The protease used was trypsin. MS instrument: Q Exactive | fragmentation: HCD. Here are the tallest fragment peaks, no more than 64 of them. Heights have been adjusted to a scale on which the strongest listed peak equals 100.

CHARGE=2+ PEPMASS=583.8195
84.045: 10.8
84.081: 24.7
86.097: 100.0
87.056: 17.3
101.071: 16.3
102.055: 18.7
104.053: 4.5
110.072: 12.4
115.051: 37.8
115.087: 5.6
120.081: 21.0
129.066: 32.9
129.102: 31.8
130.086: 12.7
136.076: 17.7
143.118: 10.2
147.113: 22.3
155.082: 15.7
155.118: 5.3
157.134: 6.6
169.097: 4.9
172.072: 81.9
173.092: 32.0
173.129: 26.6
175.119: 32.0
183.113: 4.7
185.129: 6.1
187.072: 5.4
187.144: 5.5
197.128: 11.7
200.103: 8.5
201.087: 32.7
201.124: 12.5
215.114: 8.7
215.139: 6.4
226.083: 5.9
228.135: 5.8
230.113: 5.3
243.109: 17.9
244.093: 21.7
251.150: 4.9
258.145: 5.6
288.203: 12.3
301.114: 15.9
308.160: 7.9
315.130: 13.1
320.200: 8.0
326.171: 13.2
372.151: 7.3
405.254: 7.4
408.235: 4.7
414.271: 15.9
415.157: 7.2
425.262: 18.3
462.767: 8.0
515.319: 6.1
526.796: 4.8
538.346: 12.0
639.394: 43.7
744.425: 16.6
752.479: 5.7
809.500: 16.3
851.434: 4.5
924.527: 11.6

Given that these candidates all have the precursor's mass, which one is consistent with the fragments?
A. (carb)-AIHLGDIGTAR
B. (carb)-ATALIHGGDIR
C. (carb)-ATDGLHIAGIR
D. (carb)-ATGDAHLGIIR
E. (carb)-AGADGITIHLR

Option E.

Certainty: 90%
Peak assignments:
m/z 86.10: imm. L/I
m/z 87.06: a1
m/z 101.07: int(GA-CO)
m/z 110.07: imm. H
m/z 115.05: b1
m/z 129.07: int(GA)
m/z 172.07: b2
m/z 175.12: y1
m/z 187.07: int(AD)
m/z 187.14: int(IT-CO)
m/z 197.13: int(IT-H2O)
m/z 215.11: a3
m/z 215.14: int(IT)
m/z 243.11: b3
m/z 244.09: int(GAD)
m/z 251.15: int(IH)
m/z 288.20: y2
m/z 301.11: int(GADG)
m/z 320.20: y5++
m/z 405.25: y7++
m/z 408.24: y3-NH3
m/z 415.16: b5
m/z 425.26: y3
m/z 462.77: y8++
m/z 526.80: y10++
m/z 538.35: y4
m/z 639.39: y5
m/z 752.48: y6
m/z 809.50: y7
m/z 924.53: y8